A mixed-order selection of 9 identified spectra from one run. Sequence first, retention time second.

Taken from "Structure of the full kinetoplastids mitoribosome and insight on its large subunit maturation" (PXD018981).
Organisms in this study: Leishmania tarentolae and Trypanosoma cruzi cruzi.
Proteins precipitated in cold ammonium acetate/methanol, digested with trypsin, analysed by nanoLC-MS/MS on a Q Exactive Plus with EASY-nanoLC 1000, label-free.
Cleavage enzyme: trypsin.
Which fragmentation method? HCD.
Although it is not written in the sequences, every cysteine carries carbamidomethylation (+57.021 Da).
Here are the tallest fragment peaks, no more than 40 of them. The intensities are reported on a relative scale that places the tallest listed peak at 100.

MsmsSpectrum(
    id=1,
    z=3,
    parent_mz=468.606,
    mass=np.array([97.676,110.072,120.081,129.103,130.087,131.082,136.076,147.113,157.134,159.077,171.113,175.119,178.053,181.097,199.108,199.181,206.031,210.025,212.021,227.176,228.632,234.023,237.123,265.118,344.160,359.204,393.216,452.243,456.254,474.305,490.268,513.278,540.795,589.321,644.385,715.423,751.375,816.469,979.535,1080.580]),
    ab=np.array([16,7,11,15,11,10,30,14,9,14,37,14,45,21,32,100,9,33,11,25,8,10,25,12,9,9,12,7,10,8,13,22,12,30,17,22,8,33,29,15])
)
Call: LLPTYTAGNRGLK
Conf.: 0.99
Alternative assignments: none
Marked peaks: 129.10 -> y1-H2O; 130.09 -> y1-NH3; 136.08 -> imm Y; 147.11 -> y1; 171.11 -> int(GL); 181.10 -> int(PT-H2O); 199.11 -> int(PT); 199.18 -> a2; 227.18 -> b2; 237.12 -> int(TY-CO); 265.12 -> int(TY); 344.16 -> int(TAGN); 393.22 -> y11(3+); 490.27 -> y9(2+); 540.80 -> y10(2+); 589.32 -> y11(2+); 644.39 -> y6; 715.42 -> y7; 816.47 -> y8; 979.54 -> y9; 1080.58 -> y10
Retention time: 66.7 min

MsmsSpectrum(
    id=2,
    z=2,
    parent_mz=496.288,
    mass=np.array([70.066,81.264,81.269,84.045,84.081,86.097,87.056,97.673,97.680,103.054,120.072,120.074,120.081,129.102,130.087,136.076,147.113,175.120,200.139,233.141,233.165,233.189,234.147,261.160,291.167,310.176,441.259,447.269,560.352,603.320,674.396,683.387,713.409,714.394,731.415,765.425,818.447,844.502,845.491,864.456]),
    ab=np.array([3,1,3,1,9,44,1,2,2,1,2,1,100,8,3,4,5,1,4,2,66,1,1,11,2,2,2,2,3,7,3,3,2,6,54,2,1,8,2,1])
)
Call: FLGNIRGSK
Conf.: 0.99
Alternative assignments: none
Marked peaks: 84.08 -> imm K-NH3; 86.10 -> imm L/I; 87.06 -> imm N; 120.08 -> imm F; 129.10 -> y1-H2O; 130.09 -> y1-NH3; 147.11 -> y1; 233.17 -> a2; 234.15 -> y2; 261.16 -> b2; 291.17 -> y3; 441.26 -> int(GNIR); 447.27 -> y4; 560.35 -> y5; 674.40 -> y6; 713.41 -> y7-H2O; 714.39 -> y7-NH3; 731.42 -> y7; 844.50 -> y8
Retention time: 46.2 min

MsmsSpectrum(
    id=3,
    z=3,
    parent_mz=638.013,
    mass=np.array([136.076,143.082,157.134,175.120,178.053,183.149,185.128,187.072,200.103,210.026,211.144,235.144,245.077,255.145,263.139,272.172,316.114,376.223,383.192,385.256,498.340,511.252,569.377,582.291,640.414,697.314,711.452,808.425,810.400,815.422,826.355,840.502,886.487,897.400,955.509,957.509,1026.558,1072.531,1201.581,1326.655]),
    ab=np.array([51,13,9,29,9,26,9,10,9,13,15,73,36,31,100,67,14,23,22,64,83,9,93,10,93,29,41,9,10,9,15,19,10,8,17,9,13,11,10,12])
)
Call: YVLPLGDGAADEAAALLPR
Conf.: 0.99
Alternative assignments: none
Marked peaks: 136.08 -> imm Y; 143.08 -> int(AA); 157.13 -> int(AL-CO); 175.12 -> y1; 183.15 -> int(LP-CO); 185.13 -> int(AL); 187.07 -> int(AD); 200.10 -> int(GAA); 211.14 -> int(LP); 235.14 -> a2; 245.08 -> int(DE); 255.15 -> y2-NH3; 263.14 -> b2; 272.17 -> y2; 316.11 -> int(ADE); 376.22 -> b3; 383.19 -> int(PLGD); 385.26 -> y3; 498.34 -> y4; 511.25 -> int(PLGDGA); 569.38 -> y5; 640.41 -> y6; 711.45 -> y7; 840.50 -> y8; 957.51 -> b10; 1026.56 -> y10; 1072.53 -> b11; 1201.58 -> b12; 1326.66 -> y14
Retention time: 135.6 min

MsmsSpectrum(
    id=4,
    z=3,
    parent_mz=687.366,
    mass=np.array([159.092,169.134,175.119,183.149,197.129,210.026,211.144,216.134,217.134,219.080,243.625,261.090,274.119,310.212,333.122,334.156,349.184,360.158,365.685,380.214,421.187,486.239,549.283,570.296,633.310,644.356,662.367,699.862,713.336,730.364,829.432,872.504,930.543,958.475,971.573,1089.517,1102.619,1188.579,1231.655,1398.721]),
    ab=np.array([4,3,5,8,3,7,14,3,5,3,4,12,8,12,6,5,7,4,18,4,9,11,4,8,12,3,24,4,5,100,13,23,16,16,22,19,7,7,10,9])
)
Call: KSWFIPLVMEVPFHSSR
Conf.: 0.99
Alternative assignments: none
Marked peaks: 159.09 -> imm W; 169.13 -> int(VP-CO); 175.12 -> y1; 183.15 -> int(IP-CO); 197.13 -> int(VP); 211.14 -> int(IP); 216.13 -> b2; 243.63 -> y4(2+); 261.09 -> int(ME); 274.12 -> int(SW); 310.21 -> int(PLV); 334.16 -> int(WF); 349.18 -> y3; 360.16 -> int(VME); 365.69 -> y6(2+); 380.21 -> b6(2+); 421.19 -> int(SWF); 486.24 -> y4; 549.28 -> b4; 570.30 -> int(PLVME); 633.31 -> y5; 644.36 -> b5-H2O; 662.37 -> b5; 699.86 -> y12(2+); 713.34 -> y6-NH3; 730.36 -> y6; 829.43 -> y7; 872.50 -> b7; 958.48 -> y8; 971.57 -> b8; 1089.52 -> y9; 1102.62 -> b9; 1188.58 -> y10; 1231.66 -> b10; 1398.72 -> y12
Retention time: 134.1 min

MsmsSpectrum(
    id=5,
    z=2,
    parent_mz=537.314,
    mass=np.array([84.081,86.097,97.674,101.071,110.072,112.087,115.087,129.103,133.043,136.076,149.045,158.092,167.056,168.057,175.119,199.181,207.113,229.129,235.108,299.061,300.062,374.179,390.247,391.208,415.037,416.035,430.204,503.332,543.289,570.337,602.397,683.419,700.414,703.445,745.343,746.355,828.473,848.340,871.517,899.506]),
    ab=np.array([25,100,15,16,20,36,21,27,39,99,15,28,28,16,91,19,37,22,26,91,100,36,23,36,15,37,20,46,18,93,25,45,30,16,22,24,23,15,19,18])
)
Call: YARLPVQAR
Conf.: 0.99
Alternative assignments: none
Marked peaks: 86.10 -> imm L/I; 101.07 -> imm Q; 112.09 -> imm R-NH3; 136.08 -> imm Y; 158.09 -> y1-NH3; 175.12 -> y1; 207.11 -> a2; 229.13 -> y2-NH3; 235.11 -> b2; 374.18 -> b3-NH3; 391.21 -> b3; 570.34 -> y5; 683.42 -> y6; 700.41 -> b6; 828.47 -> b7; 871.52 -> a8; 899.51 -> b8
Likely also present: RADSLSDCTVISRK/3 at m/z 536.61, with 390.25 -> y3; 430.20 -> b4; 503.33 -> y4; 543.29 -> b5; 602.40 -> y5; 703.45 -> y6; 745.34 -> b7
Retention time: 49.0 min

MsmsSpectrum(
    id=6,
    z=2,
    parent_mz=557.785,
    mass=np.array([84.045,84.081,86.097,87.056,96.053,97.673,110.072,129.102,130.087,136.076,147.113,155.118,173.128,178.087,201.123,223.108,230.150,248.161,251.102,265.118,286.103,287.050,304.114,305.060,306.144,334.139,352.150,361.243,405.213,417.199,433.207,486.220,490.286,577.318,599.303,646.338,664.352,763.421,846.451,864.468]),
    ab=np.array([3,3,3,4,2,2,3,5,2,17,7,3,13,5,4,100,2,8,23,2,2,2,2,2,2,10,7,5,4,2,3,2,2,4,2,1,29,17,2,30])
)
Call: SYTVSSELTK
Conf.: 0.99
Alternative assignments: none
Marked peaks: 84.05 -> imm E-H2O; 84.08 -> imm K-NH3; 86.10 -> imm L/I; 129.10 -> y1-H2O; 130.09 -> y1-NH3; 136.08 -> imm Y; 147.11 -> y1; 173.13 -> int(TV-CO); 201.12 -> int(TV); 223.11 -> a2; 230.15 -> y2-H2O; 248.16 -> y2; 251.10 -> b2; 265.12 -> int(YT); 286.10 -> int(SSE-H2O); 304.11 -> int(SSE); 334.14 -> b3-H2O; 352.15 -> b3; 361.24 -> y3; 417.20 -> int(SSEL); 433.21 -> b4-H2O; 490.29 -> y4; 577.32 -> y5; 646.34 -> y6-H2O; 664.35 -> y6; 763.42 -> y7; 846.45 -> y8-H2O; 864.47 -> y8
Retention time: 63.5 min

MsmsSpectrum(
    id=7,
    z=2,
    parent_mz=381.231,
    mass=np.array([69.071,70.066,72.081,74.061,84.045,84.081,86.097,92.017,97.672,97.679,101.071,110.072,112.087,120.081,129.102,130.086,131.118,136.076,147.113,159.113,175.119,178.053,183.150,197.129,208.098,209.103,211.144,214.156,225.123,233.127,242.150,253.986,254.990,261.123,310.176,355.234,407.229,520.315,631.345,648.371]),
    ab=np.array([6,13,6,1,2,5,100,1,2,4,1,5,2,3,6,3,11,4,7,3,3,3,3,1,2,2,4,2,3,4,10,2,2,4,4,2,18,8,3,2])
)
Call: AGLLPYK
Conf.: 0.98
Alternative assignments: none
Marked peaks: 70.07 -> imm P; 84.08 -> imm K-NH3; 86.10 -> imm L/I; 101.07 -> a2; 129.10 -> y1-H2O; 130.09 -> y1-NH3; 136.08 -> imm Y; 147.11 -> y1; 183.15 -> int(LP-CO); 211.14 -> int(LP); 214.16 -> a3; 233.13 -> int(PY-CO); 242.15 -> b3; 261.12 -> int(PY); 310.18 -> y2; 355.23 -> b4; 407.23 -> y3; 520.32 -> y4
Retention time: 67.8 min

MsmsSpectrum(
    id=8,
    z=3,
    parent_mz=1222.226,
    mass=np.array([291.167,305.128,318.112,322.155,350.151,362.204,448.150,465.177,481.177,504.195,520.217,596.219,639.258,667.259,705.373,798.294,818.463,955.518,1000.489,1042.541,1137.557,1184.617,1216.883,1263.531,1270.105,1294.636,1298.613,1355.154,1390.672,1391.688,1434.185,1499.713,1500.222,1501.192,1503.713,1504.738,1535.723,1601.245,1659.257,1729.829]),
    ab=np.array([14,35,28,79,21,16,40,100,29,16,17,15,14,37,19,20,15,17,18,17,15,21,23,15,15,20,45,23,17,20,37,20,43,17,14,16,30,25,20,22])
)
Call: WYDMAMSALGHECGGLRPESTMAASHLTNALMR
Conf.: 0.99
Alternative assignments: none
Marked peaks: 318.11 -> int(DMA); 322.16 -> a2; 350.15 -> b2; 465.18 -> b3; 481.18 -> int(YDMA); 596.22 -> b4; 639.26 -> a5; 667.26 -> b5; 705.37 -> y6; 798.29 -> b6; 818.46 -> y7; 955.52 -> y8; 1042.54 -> y9; 1184.62 -> y11; 1263.53 -> b11; 1270.11 -> y23(2+); 1298.61 -> y24(2+); 1355.15 -> y25(2+); 1390.67 -> y26(2+); 1434.19 -> y27(2+); 1499.71 -> y28(2+); 1500.22 -> y28(2+) M+1; 1729.83 -> y16
Retention time: 131.1 min

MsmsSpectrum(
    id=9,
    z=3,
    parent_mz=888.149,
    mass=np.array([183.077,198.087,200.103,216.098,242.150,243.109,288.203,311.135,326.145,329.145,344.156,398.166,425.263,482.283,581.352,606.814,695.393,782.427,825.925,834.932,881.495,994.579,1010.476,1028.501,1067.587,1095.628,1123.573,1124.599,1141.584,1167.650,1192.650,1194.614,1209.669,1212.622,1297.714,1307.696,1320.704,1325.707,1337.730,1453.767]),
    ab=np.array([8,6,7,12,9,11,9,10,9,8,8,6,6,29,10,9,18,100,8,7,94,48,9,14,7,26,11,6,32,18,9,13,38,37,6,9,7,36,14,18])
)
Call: EAQSLDDRIIALQNTLVSNVGHIR
Conf.: 0.99
Alternative assignments: none
Marked peaks: 183.08 -> b2-H2O; 198.09 -> int(QS-H2O); 200.10 -> int(AQ); 216.10 -> int(QS); 242.15 -> int(LQ); 243.11 -> int(QN); 288.20 -> y2; 311.14 -> b3-H2O; 326.15 -> int(QNT-H2O); 329.15 -> b3; 344.16 -> int(QNT); 398.17 -> b4-H2O; 425.26 -> y3; 482.28 -> y4; 581.35 -> y5; 606.81 -> b11(2+); 695.39 -> y6; 782.43 -> y7; 825.93 -> b15-H2O(2+); 834.93 -> b15(2+); 881.50 -> y8; 994.58 -> y9; 1028.50 -> b9; 1067.59 -> y19(2+); 1095.63 -> y10; 1123.57 -> b10-H2O; 1141.58 -> b10; 1167.65 -> y21(2+); 1192.65 -> y11-NH3; 1194.61 -> b11-H2O; 1209.67 -> y11; 1212.62 -> b11; 1297.71 -> a12; 1307.70 -> b12-H2O; 1320.70 -> y12-NH3; 1325.71 -> b12; 1337.73 -> y12; 1453.77 -> b13
Retention time: 134.5 min